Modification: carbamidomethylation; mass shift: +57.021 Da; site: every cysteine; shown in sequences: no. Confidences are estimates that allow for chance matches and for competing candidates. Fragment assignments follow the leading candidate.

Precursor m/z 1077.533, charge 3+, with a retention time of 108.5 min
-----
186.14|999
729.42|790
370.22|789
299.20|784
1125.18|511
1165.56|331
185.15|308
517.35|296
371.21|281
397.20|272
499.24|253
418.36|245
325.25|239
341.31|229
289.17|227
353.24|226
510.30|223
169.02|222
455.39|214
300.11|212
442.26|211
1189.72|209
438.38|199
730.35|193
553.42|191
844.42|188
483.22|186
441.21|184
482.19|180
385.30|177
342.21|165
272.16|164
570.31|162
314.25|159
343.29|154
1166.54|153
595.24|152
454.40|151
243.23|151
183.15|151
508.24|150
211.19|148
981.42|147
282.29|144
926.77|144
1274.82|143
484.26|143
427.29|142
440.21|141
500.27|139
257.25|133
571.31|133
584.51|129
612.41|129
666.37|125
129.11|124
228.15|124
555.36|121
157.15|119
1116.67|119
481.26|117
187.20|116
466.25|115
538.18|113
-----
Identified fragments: y3 = 289.17; y4 = 418.36; y5 = 517.35; y7 = 729.42; y8 = 844.42; y9 = 981.42; y11 = 1165.56; y20^2 = 1125.18; y21^2 = 1189.72; y23^2 = 1274.82; b2 = 186.14; b3 = 299.20; b4 = 370.22; b6 = 612.41; y1-18 = 129.11; y3-17 = 272.16; b4-17 = 353.24; b5-17 = 466.25; b7-17 = 666.37; b4+i = 371.21; y7+i = 730.35; y11+i = 1166.54
Hits:
  GQIAIEAGLEPLADLLW(diox)NEPSHDPDVEAAK (80%)

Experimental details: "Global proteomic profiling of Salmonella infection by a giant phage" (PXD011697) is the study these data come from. Sample organism: Salmonella phage SPN3US. Sample details: material: cells; medium: M9CA medium with glucose. Proteolytic enzyme: trypsin. The mass spectrometer was Orbitrap Fusion Lumos. MS2 resolution: low (0.5 m/z tolerance).